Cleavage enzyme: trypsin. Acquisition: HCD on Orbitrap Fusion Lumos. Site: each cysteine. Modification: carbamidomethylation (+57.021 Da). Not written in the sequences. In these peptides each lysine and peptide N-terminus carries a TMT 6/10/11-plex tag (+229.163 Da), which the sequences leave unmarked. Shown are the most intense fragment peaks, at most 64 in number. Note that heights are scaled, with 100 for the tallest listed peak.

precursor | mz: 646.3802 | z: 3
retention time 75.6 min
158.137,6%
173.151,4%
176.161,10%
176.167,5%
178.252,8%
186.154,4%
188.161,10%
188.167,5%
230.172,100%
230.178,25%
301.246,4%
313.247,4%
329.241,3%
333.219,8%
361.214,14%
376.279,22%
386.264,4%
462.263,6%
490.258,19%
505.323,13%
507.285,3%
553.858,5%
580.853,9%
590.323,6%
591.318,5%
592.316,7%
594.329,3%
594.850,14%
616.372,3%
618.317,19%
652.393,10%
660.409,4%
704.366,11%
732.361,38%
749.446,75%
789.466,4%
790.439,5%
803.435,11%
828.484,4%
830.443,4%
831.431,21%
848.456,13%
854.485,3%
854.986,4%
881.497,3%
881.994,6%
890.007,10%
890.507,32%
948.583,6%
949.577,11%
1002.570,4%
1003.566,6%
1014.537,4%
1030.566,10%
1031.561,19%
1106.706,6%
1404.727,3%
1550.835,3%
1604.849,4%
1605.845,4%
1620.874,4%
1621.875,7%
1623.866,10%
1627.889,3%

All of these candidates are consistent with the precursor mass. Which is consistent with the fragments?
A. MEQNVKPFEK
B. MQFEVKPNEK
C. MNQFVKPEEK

Option A, MEQNVKPFEK. A count of matched b and y ions gives 13 for A, 3 for B and 4 for C.

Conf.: 99%
Matched peaks:
376.279  y1
505.323  y2
652.393  y3
749.446  y4
1106.706  y5
553.858  y5++
660.409  y7++
361.214  b1
490.258  b2
618.317  b3
732.361  b4
831.431  b5
594.850  b6++
333.219  a1
462.263  a2
590.323  a3
704.366  a4
803.435  a5
230.172  intact tag